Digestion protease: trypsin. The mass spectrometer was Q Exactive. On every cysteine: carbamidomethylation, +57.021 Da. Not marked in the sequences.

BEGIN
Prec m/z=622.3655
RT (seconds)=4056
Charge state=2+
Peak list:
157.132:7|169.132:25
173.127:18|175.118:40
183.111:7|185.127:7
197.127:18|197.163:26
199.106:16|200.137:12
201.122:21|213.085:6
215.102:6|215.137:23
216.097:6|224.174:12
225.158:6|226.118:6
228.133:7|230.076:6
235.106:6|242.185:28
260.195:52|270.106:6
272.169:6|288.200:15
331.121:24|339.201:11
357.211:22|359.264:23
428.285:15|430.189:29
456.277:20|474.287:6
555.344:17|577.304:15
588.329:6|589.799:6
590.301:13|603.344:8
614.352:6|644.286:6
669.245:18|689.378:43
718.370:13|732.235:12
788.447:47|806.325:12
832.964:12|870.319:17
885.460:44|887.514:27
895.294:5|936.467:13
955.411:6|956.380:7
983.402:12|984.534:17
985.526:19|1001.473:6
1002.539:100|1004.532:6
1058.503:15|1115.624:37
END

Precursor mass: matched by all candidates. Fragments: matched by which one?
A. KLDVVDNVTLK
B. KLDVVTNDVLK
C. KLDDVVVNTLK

KLDVVTNDVLK (B). Matched b and y ion counts: 11 for A, 15 for B and 7 for C.

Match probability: 99%
Marked peaks: 1002.539 [y9], 260.195 [y2], 788.447 [y7], 885.460 [b8], 689.378 [y6], 1115.624 [y10], 430.189 [internal VTND], 242.185 [b2], 887.514 [y8], 331.121 [internal TND], 359.264 [y3], 357.211 [b3], 201.122 [internal VT], 456.277 [b4], 173.127 [internal VT-28], 555.344 [b5], 984.534 [b9], 428.285 [a4], 224.174 [b2-18], 339.201 [b3-18], 183.111 [internal VT-18], 230.076 [internal ND], 215.102 [internal DV], 474.287 [y4], 216.097 [internal TN], 225.158 [b2-17], 588.329 [y5]